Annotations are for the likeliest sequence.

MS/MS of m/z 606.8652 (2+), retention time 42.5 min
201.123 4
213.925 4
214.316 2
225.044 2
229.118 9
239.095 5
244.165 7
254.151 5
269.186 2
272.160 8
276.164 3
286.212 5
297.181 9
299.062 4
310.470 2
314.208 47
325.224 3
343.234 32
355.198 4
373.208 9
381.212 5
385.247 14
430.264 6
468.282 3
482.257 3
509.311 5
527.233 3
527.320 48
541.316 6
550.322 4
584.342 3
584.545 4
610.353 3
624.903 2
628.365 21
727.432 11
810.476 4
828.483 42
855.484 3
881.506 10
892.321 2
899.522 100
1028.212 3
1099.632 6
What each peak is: y3 +PVK (343.234), y4 +S (430.264), y5 +P (527.320), y6 +T (628.365), y7 +V (727.432), y8 +T (828.483), y9 +A (899.522), y10 +K[Lactyl] (1099.632), y10++ (550.322), b2 +LK[Lactyl] (314.208), b3 +A (385.247), y3-H2O (325.224), y5-H2O (509.311), y6-H2O (610.353), y8-H2O (810.476), y9-H2O (881.506), y10-H2O++ (541.316), b2-NH3 (297.181), b4-H2O (468.282), a2 (286.212), int(TV) (201.123), int(K[Lactyl]A-CO) (244.165), int(K[Lactyl]A) (272.160), int(K[Lactyl]AT-H2O) (355.198), int(K[Lactyl]AT) (373.208), int(PSPV) (381.212)
Rank 1: LK[Lactyl]ATVTPSPVK [fair, 75%]
Precursor neutral mass: 1211.716 Da

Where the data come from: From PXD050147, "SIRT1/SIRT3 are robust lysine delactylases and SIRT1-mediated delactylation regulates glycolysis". The sample was taken from Homo sapiens. Conditions of this sample: strain: HepG2; material: cells; health: hepatoblastoma; genotype: SIRT1 knockout; extract: lysine lactylation peptide enrichment (pan anti-Kla). Cleaved with trypsin. MS/MS on Q Exactive HF, fragmentation by HCD.